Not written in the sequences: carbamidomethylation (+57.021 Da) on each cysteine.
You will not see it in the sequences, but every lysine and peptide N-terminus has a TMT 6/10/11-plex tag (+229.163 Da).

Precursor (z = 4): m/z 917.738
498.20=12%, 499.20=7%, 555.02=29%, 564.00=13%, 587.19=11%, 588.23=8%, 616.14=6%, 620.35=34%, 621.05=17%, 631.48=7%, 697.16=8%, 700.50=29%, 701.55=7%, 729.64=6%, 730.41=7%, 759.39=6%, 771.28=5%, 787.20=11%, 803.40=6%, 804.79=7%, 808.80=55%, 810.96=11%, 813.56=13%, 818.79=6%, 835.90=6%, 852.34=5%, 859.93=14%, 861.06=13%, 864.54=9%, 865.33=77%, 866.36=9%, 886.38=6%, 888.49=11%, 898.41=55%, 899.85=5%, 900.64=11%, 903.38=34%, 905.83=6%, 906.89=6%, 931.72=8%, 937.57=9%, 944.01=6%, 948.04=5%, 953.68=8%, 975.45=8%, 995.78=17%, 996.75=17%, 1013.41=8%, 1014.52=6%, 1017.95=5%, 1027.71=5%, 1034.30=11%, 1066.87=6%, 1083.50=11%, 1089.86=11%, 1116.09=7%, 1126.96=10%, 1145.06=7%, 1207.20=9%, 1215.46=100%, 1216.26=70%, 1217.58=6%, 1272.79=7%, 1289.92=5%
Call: QDLNILSIIPTKPGETCALGLDYGACFSR, confident, 99%
PTMs: only the fixed ones; Molecular formula: C156[13C]8H265N39[15N]2O49S2; Calculated mass: 3666.9155 Da; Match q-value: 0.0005; Neutral mass: 3666.923 Da
Labelled peaks:
700.50,b4
701.55,b4 iso1
813.56,b5
898.41,b12 2+
937.57,y17 2+
995.78,b7-H2O
996.75,b7-NH3
1116.09,y18 2+
1126.96,b8
1215.46,y20 2+

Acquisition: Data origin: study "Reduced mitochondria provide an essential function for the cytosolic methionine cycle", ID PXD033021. Organism: Paratrimastix pyriformis. The sample: material: cells; tmt channels: differential centrifugation subcellular fractions (LOPIT). Proteolysis: trypsin. Peptides were fragmented with CID and the spectra were recorded on Orbitrap Fusion. The fragment scans are low resolution (about ±0.5 m/z).